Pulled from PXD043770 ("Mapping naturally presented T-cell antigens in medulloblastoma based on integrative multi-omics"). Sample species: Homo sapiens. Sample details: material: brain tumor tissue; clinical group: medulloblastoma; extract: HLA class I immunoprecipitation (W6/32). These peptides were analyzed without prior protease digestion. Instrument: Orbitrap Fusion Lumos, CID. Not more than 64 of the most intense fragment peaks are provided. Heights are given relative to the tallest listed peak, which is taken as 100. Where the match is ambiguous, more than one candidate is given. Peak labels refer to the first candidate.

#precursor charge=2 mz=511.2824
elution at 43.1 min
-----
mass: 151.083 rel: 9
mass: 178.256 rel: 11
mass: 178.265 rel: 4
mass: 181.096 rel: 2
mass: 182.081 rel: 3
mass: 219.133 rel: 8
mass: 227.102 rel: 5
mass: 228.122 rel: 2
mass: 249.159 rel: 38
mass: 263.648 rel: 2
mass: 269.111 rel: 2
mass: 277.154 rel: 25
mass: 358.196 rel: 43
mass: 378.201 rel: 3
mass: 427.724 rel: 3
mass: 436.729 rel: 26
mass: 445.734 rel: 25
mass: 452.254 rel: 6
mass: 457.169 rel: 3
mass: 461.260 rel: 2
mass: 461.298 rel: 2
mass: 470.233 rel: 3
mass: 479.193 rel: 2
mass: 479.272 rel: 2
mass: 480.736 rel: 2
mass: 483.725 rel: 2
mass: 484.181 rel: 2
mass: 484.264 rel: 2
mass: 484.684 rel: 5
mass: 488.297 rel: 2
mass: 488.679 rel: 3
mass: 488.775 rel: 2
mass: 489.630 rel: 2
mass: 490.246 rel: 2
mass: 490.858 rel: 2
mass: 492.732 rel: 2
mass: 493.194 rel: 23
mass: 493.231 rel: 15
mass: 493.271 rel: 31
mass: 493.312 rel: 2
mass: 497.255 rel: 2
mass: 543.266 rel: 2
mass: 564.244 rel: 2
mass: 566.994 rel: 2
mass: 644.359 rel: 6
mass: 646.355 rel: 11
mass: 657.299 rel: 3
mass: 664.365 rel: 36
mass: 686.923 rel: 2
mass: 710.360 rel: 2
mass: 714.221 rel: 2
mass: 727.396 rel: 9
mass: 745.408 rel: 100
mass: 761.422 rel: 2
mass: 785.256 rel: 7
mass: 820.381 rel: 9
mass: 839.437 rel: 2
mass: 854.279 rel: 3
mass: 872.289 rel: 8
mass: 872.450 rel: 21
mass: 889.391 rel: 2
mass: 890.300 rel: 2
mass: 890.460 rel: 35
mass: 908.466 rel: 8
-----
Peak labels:
745.408	y7
358.196	y3
249.159	a2
664.365	b6
890.460	b8
436.729	b8-H2O++
277.154	b2
445.734	b8++
872.450	b8-H2O
646.355	b6-H2O
727.396	y7-H2O
908.466	y8
644.359	y6
227.102	internal-PE
378.201	b3
761.422	b7
First choice: IYTKGTPEI (almost certain, 99%)
Modified residues: none; Calculated monoisotopic mass: 1020.5492 Da; Backbone bonds with an ion: 6 of 8; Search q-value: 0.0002; Source protein: PH and SEC7 domain-containing protein 3 (PSD3, Q9NYI0); Residues: 532-540; Taxon: Homo sapiens; Measured neutral mass: 1020.550 Da; Order taken from the database: K4-T6